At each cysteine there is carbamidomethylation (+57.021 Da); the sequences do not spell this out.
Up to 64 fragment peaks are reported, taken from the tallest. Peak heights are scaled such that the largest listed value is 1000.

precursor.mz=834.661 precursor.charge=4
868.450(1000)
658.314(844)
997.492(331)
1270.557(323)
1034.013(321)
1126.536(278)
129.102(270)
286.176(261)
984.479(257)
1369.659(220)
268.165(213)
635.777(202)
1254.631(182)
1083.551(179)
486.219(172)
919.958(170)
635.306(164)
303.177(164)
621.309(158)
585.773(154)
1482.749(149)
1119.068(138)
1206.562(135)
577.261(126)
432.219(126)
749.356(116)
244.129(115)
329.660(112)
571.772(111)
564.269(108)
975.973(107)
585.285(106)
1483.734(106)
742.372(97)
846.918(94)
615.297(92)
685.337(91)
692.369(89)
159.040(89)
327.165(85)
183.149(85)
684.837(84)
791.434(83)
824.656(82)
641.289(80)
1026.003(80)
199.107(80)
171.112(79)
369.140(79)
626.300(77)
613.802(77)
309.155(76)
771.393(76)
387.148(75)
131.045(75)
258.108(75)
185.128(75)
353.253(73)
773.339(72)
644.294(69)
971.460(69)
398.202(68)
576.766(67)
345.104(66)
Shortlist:
1) (carb)-DGGDKKEPTQAVVEEQVLDKEEPLPEEQR, 0.99
Calculated monoisotopic mass: 3334.6165 Da; Source protein: Band 4.1-like protein 2 (EPB41L2, O43491); Organism: Homo sapiens; Neutral mass: 3334.615 Da
Ions assigned:
868.450(1000) <y7>
658.314(844) <y5>
997.492(331) <y8>
1270.557(323) <?>
1034.013(321) <y17++>
1126.536(278) <y9>
129.102(270) <?>
286.176(261) <?>
984.479(257) <y16++>
1369.659(220) <y11>
268.165(213) <?>
635.777(202) <?>
1254.631(182) <y10>
1083.551(179) <y18++>
486.219(172) <b9++>
919.958(170) <y15++>
635.306(164) <b12++>
303.177(164) <y2>
621.309(158) <?>
585.773(154) <b11++>
1482.749(149) <y12>
1119.068(138) <y19++>
1206.562(135) <?>
577.261(126) <b11-NH3++>
432.219(126) <y3>
749.356(116) <b14++>
244.129(115) <internal DK>
329.660(112) <y5++>
571.772(111) <?>
564.269(108) <?>
975.973(107) <y16-NH3++>
585.285(106) <?>
1483.734(106) <?>
742.372(97) <?>
846.918(94) <y14-NH3++>
615.297(92) <?>
685.337(91) <y11++>
692.369(89) <?>
159.040(89) <b1>
327.165(85) <internal PTQ>
183.149(85) <?>
684.837(84) <b13++>
791.434(83) <?>
824.656(82) <?>
641.289(80) <y5-NH3>
1026.003(80) <?>
199.107(80) <internal PT>
171.112(79) <internal AV>
369.140(79) <internal EEQ-H2O>
626.300(77) <?>
613.802(77) <?>
309.155(76) <internal PTQ-H2O>
771.393(76) <y6>
387.148(75) <internal EEQ>
131.045(75) <a1>
258.108(75) <internal EQ>
185.128(75) <?>
353.253(73) <?>
773.339(72) <b7>
644.294(69) <b6>
971.460(69) <?>
398.202(68) <internal PTQA>
576.766(67) <b11-H2O++>
345.104(66) <?>

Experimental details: The sample comes from Homo sapiens. Conditions of this sample: clinical group: histologically normal; time: fetal; material: testis; extract: basic reversed-phase peptide fractionation; method: basic reversed-phase fractionation, LTQ Orbitrap Elite; fraction: 03. Cleavage enzyme: trypsin. Note that fragmentation was by HCD.